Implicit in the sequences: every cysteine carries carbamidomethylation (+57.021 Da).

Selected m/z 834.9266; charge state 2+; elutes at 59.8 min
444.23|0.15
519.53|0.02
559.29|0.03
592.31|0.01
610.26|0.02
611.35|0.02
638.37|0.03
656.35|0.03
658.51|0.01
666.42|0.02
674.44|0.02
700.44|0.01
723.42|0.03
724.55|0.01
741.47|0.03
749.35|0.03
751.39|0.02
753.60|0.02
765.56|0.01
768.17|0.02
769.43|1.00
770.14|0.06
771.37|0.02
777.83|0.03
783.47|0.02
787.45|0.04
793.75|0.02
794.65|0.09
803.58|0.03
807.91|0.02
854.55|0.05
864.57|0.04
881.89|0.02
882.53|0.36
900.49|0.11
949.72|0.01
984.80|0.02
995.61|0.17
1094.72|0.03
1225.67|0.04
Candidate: [+27.9949]-EAATSSVLLPLDPGDR (confidence 30%); alternatively anything else (confidence 70%)
Labelled peaks:
  444.23 y4
  559.29 y5
  656.35 b7-H2O
  751.39 y7-H2O
  769.43 y7
  787.45 b8
  864.57 y8-H2O
  882.53 y8
  900.49 b9
  995.61 y9
  1094.72 y10
  1225.67 b12

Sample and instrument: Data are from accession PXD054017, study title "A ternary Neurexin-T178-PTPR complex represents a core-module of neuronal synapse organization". The study covers Mus musculus and Rattus norvegicus. The peptides result from digestion with trypsin. The fragments were produced by CID. Fragment m/z values are accurate only to about 0.5.